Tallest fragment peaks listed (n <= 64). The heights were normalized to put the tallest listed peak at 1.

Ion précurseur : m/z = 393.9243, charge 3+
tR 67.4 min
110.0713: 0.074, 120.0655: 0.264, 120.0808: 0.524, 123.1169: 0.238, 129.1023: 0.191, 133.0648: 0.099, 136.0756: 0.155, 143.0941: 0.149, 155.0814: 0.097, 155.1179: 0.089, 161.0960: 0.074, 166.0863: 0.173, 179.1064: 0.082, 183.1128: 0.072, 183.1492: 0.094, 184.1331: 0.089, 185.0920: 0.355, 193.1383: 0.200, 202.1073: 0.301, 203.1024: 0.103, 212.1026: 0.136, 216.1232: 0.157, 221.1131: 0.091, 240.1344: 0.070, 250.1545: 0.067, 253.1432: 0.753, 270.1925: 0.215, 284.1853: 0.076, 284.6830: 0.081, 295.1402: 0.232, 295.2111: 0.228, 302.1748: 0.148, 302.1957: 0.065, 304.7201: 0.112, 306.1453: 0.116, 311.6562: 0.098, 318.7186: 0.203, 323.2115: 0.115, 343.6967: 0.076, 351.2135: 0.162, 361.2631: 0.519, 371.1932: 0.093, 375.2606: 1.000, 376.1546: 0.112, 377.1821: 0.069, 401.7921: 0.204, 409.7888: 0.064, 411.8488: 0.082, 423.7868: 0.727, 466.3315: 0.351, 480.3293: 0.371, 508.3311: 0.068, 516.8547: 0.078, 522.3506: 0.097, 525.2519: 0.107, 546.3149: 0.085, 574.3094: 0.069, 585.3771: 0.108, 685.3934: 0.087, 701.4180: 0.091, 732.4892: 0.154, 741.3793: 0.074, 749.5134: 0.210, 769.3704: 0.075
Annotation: 120.0655 (y1 +T), 221.1131 (y2 +T), 270.1925 (b4^2+), 318.7186 (b5^2+ +P), 749.5134 (b6 +L), 375.2606 (b6^2+), 423.7868 (b7^2+ +P), 480.3293 (b8^2+ +L), 203.1024 (y2-H2O), 522.3506 (b4-NH3), 732.4892 (b6-NH3)
Leading candidate: RRLLPLPLTT - confident, 99%
Modified residues: none | Formula: C54H98N16O13 | Calculated monoisotopic mass: 1178.7499 Da | Matched intensity: 30% | Species: Homo sapiens | Precursor neutral mass: 1178.751 Da | Residues whose order the peaks leave open: R1-L4

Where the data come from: Sample from Homo sapiens. Conditions of this sample: extract: HLA-I bound peptides (immunoprecipitation). Digestion: none; peptides measured without protease treatment. Instrument = Orbitrap Fusion Lumos; fragmentation = HCD.